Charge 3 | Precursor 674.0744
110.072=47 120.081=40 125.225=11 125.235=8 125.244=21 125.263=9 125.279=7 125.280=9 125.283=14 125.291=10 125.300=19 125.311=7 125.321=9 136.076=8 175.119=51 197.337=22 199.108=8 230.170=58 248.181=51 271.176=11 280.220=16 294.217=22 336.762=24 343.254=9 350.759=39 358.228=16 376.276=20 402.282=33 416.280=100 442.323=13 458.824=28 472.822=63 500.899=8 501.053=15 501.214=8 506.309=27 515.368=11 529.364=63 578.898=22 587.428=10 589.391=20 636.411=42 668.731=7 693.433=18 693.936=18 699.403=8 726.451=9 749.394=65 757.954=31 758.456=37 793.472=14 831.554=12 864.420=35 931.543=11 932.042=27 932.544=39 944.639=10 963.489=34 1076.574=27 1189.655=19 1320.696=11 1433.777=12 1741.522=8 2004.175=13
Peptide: (tmt)-K(tmt)LMLLVDNEAFIR
Confidence: 99%
Modifications: a TMT 6/10/11-plex tag on the N-terminus and a TMT 6/10/11-plex tag on K1
Elemental formula: C87[13C]8H160N20[15N]2O23S
Precursor error: +2.8 ppm
Intensity explained: 60%
Backbone bonds with an ion: 11 of 12
From protein: Alpha-1,4 glucan phosphorylase (PYGL, A0A8C4YXY3)
Residues: 513-525
Protein's organism: Gadus morhua
Measured neutral mass: 2019.201 Da
Order not fixed by the main ion series: F11-I12
Fragment annotation:
110.072=47 [?] 120.081=40 [Imm-F] 125.225=11 [?] 125.235=8 [?] 125.244=21 [?] 125.263=9 [?] 125.279=7 [?] 125.280=9 [?] 125.283=14 [?] 125.291=10 [?] 125.300=19 [?] 125.311=7 [?] 125.321=9 [?] 136.076=8 [?] 175.119=51 [y1] 197.337=22 [?] 199.108=8 [?] 230.170=58 [tag ion] 248.181=51 [?] 271.176=11 [y2-17] 280.220=16 [?] 294.217=22 [b1^2] 336.762=24 [?] 343.254=9 [?] 350.759=39 [b2^2] 358.228=16 [?] 376.276=20 [?] 402.282=33 [?] 416.280=100 [b3^2] 442.323=13 [?] 458.824=28 [?] 472.822=63 [b4^2] 500.899=8 [?] 501.053=15 [?] 501.214=8 [?] 506.309=27 [y4] 515.368=11 [?] 529.364=63 [b5^2] 578.898=22 [b6^2] 587.428=10 [b1] 589.391=20 [?] 636.411=42 [b7^2] 668.731=7 [?] 693.433=18 [b8^2] 693.936=18 [b8^2 iso1] 699.403=8 [?] 726.451=9 [?] 749.394=65 [y6] 757.954=31 [b9^2] 758.456=37 [b9^2 iso1] 793.472=14 [b10^2] 831.554=12 [b3] 864.420=35 [y7] 931.543=11 [?] 932.042=27 [?] 932.544=39 [?] 944.639=10 [b4] 963.489=34 [y8] 1076.574=27 [y9] 1189.655=19 [y10] 1320.696=11 [y11] 1433.777=12 [y12] 1741.522=8 [?] 2004.175=13 [?]

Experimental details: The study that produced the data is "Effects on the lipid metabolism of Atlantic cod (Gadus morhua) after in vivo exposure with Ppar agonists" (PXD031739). Sample from Gadus morhua. Conditions of this sample: material: liver. Digestion was done with trypsin. Acquisition details: instrument Q Exactive, fragmentation HCD.